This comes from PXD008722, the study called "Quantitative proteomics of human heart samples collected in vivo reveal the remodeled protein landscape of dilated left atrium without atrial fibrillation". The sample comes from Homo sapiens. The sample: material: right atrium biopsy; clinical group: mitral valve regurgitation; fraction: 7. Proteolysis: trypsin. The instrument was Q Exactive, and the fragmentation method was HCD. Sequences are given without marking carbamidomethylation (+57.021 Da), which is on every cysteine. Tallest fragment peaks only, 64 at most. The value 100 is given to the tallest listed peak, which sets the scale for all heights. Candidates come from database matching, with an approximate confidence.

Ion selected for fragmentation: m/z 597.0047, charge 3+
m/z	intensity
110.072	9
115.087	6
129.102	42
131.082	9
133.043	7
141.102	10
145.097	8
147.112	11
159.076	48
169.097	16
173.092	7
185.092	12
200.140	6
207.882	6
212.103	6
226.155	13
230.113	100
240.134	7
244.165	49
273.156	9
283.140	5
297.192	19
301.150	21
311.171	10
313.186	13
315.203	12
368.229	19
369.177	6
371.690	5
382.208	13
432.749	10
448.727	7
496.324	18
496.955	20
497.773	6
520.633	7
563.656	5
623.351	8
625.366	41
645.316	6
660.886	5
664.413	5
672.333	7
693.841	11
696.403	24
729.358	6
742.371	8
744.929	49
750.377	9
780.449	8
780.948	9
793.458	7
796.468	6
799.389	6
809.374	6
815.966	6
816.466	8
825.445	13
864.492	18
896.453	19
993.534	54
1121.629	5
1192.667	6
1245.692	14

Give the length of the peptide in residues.
The peptide has 20 residues.

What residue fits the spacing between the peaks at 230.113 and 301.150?
Gap of 71.037 observed, consistent with residue mass 71.037 for alanine (A).

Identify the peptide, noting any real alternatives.
TGAAPAKAKPAEAPAAAAPK (0.99)

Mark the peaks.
{"129.102": "y1-H2O", "131.082": "a2", "141.102": "AP-CO internal", "147.112": "y1", "159.076": "b2", "169.097": "AP internal", "200.140": "AK internal", "212.103": "b3-H2O", "226.155": "y2-H2O", "230.113": "b3", "240.134": "AAP internal", "244.165": "y2", "273.156": "a4", "283.140": "b4-H2O", "297.192": "y3-H2O", "301.150": "b4", "311.171": "AAPA internal", "313.186": "y7++", "315.203": "y3", "368.229": "y4-H2O", "369.177": "PAEA internal", "382.208": "PAAAA internal", "496.324": "PAKAK internal", "520.633": "y17+++", "625.366": "y7", "660.886": "y14++", "696.403": "y8", "744.929": "y16++", "780.449": "y17++", "780.948": "y17++ 13C", "796.468": "b9", "815.966": "y18++", "816.466": "y18++ 13C", "825.445": "y9", "993.534": "y11", "1121.629": "y12", "1192.667": "y13"}